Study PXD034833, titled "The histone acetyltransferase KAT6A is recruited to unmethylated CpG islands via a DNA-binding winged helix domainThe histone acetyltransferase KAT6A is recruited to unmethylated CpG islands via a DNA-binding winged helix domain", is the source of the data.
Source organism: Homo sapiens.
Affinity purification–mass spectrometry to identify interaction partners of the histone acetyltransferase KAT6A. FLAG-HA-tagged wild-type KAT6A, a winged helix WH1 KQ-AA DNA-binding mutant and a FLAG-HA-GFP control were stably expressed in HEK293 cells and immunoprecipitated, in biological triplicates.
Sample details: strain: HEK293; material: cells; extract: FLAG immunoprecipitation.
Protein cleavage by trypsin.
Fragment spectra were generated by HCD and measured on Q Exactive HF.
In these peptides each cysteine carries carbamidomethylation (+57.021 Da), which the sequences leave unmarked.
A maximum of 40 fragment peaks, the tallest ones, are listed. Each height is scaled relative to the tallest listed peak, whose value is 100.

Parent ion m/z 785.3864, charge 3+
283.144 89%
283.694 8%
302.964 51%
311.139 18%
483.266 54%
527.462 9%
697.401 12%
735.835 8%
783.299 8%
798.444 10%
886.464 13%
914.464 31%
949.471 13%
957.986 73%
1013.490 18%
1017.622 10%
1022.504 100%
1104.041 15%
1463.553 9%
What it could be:
1. FYESGSSLRAENQSTTLPGPGR (prob. 0.90)
Molecular formula: C100H156N30O36; Monoisotopic mass: 2353.1299 Da; Explained intensity: 79%; Bonds covered: 8 of 21; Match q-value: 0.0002; From protein: Highly divergent homeobox (HDX, Q7Z353); Protein positions: 326-347; Species: Homo sapiens; Residues the ladder does not order: G5-S14, T16-L17, P18-G19, P20-R22
Fragment assignments:
283.144 89% = a2
283.694 8% = ?
302.964 51% = ?
311.139 18% = b2
483.266 54% = y5
527.462 9% = ?
697.401 12% = y7
735.835 8% = ?
783.299 8% = ?
798.444 10% = y8
886.464 13% = ?
914.464 31% = y18^2
949.471 13% = y19-NH3^2
957.986 73% = y19^2
1013.490 18% = b19^2
1017.622 10% = ?
1022.504 100% = y20^2
1104.041 15% = y21^2
1463.553 9% = ?